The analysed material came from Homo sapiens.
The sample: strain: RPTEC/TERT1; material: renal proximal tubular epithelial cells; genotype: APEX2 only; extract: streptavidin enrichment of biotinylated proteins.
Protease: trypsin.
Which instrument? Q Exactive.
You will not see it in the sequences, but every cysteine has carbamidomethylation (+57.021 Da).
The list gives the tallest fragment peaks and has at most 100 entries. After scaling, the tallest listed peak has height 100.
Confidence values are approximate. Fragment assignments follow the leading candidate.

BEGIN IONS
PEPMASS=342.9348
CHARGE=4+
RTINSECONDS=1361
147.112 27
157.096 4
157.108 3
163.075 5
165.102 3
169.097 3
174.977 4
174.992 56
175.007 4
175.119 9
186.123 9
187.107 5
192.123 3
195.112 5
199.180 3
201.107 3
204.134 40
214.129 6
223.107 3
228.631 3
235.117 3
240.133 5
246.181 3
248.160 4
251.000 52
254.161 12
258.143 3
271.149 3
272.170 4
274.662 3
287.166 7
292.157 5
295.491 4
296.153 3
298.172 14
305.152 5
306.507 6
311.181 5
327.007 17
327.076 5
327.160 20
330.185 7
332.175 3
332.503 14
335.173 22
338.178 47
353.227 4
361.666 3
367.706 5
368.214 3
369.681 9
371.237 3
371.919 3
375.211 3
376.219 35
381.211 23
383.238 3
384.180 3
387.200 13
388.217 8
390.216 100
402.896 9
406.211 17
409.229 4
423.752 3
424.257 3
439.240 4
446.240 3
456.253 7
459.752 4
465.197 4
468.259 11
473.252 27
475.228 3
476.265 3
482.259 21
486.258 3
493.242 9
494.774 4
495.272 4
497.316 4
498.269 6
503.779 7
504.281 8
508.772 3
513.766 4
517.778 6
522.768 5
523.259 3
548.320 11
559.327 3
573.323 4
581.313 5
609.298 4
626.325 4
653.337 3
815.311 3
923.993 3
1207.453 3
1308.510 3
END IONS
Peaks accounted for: 147.112 -> y1, 204.134 -> y2, 335.173 -> y3, 406.211 -> y4, 493.242 -> y5, 522.768 -> y11^2, 254.161 -> b2, 439.240 -> b5, 298.172 -> b6^2, 390.216 -> b8^2, 482.259 -> b10^2, 517.778 -> b11^2, 186.123 -> y2-18, 187.107 -> y2-17, 475.228 -> y5-18, 381.211 -> b8-18^2, 473.252 -> b10-18^2, 508.772 -> b11-18^2, 271.149 -> internal GGR, 311.181 -> internal GRP
Match: RPAGGRPSPSAMGK [99%]
Molecular formula: C56H97N21O17S
Monoisotopic mass: 1367.7092 Da
Mass error: +0.7 ppm
Explained intensity: 39%
Cleavages seen: 10 of 13
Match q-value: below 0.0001
Source protein: La-related protein 4B (LARP4B, Q92615)
Measured neutral mass: 1367.710 Da